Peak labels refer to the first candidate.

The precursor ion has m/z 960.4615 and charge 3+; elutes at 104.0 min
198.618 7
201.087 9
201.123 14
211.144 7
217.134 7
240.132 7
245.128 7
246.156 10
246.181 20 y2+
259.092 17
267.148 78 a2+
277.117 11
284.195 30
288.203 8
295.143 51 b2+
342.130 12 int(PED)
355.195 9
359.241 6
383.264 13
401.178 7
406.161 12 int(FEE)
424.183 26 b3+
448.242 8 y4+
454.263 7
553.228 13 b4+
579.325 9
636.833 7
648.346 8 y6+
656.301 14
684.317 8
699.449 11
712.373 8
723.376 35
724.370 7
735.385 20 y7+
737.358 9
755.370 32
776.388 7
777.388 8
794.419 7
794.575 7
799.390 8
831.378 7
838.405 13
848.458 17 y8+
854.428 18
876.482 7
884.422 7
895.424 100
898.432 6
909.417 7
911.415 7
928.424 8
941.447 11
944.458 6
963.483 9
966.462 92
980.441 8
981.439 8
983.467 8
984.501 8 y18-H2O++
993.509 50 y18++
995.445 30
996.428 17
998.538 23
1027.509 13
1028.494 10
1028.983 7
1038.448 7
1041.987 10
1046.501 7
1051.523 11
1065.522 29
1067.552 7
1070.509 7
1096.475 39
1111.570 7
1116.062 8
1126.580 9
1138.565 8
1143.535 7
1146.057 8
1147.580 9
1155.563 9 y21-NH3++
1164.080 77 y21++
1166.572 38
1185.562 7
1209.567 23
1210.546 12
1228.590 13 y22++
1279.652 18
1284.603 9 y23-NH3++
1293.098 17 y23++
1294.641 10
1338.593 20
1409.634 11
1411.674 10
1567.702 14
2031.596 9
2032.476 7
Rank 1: FFEEPEDPSSRSFFSEIISSISDVK (fairly confident)
Elemental formula: C130H191N29O45
Bond coverage: 9 of 24
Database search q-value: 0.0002
Organism: Homo sapiens
Neutral mass: 2878.363 Da
Residues whose order the peaks leave open: P5-D7, P8-I17, S20-I21, S22-D23, V24-K25

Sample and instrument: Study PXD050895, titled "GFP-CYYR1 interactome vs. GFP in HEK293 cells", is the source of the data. Material from Homo sapiens was analysed. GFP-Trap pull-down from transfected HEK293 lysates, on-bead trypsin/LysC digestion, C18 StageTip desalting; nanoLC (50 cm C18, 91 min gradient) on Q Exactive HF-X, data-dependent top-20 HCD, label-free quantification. The digesting enzyme was trypsin. Mass spectrometer Q Exactive HF-X, fragmentation HCD.